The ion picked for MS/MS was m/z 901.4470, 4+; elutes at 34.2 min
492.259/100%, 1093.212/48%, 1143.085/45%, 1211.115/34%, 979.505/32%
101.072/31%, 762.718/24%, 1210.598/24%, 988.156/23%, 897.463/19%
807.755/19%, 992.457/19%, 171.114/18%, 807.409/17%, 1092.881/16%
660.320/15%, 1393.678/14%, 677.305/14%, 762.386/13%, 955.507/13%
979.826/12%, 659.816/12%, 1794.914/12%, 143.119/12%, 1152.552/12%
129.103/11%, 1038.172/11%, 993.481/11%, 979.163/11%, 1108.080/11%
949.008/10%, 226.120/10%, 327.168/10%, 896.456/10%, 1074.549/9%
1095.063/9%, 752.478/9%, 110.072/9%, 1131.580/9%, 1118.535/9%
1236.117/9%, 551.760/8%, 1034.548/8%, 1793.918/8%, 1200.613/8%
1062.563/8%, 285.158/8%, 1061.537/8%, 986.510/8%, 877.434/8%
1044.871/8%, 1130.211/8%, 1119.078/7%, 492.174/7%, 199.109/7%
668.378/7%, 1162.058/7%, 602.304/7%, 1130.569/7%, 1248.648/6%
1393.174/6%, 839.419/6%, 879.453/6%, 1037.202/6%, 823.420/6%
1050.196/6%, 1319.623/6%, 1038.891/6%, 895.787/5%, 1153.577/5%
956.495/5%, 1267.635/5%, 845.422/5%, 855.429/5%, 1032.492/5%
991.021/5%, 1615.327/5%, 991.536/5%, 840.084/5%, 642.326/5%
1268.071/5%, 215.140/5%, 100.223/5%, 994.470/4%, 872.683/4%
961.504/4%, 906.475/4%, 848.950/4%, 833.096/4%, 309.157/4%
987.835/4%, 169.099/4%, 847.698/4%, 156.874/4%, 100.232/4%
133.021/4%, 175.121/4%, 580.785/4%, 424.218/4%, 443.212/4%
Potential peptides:
1. TPQPAFPAQHQDPPGLESLMNPRPLFEDPGYR: fairly confident
Modifications: none; Theoretical neutral mass: 3601.7412 Da; Precursor error: +4.9 ppm; Matched intensity: 38%; Bonds covered: 10 of 31; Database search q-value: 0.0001; Protein match: General stress protein 39 (DEACI_1581, A0A8S0XBU5); Protein positions: 6-37; Taxon: Acididesulfobacillus acetoxydans; Residues the ladder does not order: T1-P2, A5-F6, P7-Q11, P13-E17, S18-F26, E27-D28, P29-Y31
Explained peaks: 101.072 is immonium Q, 110.072 is immonium H, 171.114 is a(2), 175.121 is y(1), 199.109 is b(2), 309.157 is b(3)-H2O, 327.168 is b(3), 424.218 is b(4), 492.259 is y(4), 602.304 is b(11)^2, 642.326 is b(6), 659.816 is b(12)^2, 660.320 is b(12)^2 M+1, 677.305 is int PAQHQD, 762.386 is y(20)^3, 762.718 is y(20)^3 M+1, 896.456 is y(15)^2, 956.495 is b(26)^3, 987.835 is y(26)^3, 1092.881 is y(29)^3, 1093.212 is y(29)^3 M+1, 1143.085 is y(20)^2, 1200.613 is y(21)^2

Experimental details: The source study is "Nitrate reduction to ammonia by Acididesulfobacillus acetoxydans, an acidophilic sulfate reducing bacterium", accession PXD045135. The sample derives from Acididesulfobacillus acetoxydans. Experimental condition: strain: DSM 29876; material: cells; medium: anoxic basal medium with glycerol and yeast extract; time: mid-exponential phase; treatment: sulfate as electron acceptor (20 mM sulfate). Proteins were digested with trypsin. Mass spectrometer: Orbitrap Exploris 480. Fragmentation method: HCD.